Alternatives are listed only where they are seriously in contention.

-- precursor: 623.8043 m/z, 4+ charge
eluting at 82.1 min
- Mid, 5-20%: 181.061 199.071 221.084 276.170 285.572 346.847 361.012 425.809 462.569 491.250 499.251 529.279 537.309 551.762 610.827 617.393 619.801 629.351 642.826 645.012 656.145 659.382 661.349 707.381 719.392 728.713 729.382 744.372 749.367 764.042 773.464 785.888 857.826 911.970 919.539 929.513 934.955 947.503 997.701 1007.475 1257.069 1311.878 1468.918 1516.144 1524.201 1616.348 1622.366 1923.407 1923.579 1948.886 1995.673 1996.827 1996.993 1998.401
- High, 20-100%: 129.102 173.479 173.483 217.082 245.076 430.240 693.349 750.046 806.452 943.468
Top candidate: DESFKPFAGQTM(+15.99)AM(+15.99)IFTKPSAR
Confidence in the match: 90%
Other candidates: none in contention
Modified residues: oxidation on M12 and oxidation on M14; Chemical formula: C110H170N28O34S2; Calculated mass: 2491.1876 Da; Mass error: +0.2 ppm; Cleavages seen: 9 of 21; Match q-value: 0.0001; Organism: Chlamydomonas reinhardtii; Measured neutral mass: 2491.188 Da; Residues whose order the peaks leave open: D1-E2, S3-K5, P6-A8, G9-Q10, M12-M14, T17-K18, P19-R22
Marked peaks:
a2	217.082
b2	245.076
y4	430.240
y12^3+	462.569
y11-64^2+	610.827
y11^2+	642.826
y6	659.382
y12-64^2+	661.349
y12^2+	693.349
y20^3+	750.046
y14^2+	785.888
y7	806.452
y8	919.539
y17-17^2+	934.955
y17^2+	943.468
y18-17	1996.993

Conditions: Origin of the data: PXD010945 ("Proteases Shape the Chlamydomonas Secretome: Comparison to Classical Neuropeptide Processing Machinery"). Sample source (organism): Chlamydomonas reinhardtii. Sample details: material: soluble secretome of mating gametes; extract: SDS-PAGE gel slice, tryptic digest. Digestion enzyme: trypsin. Instrument: Orbitrap Fusion (fragmentation by HCD).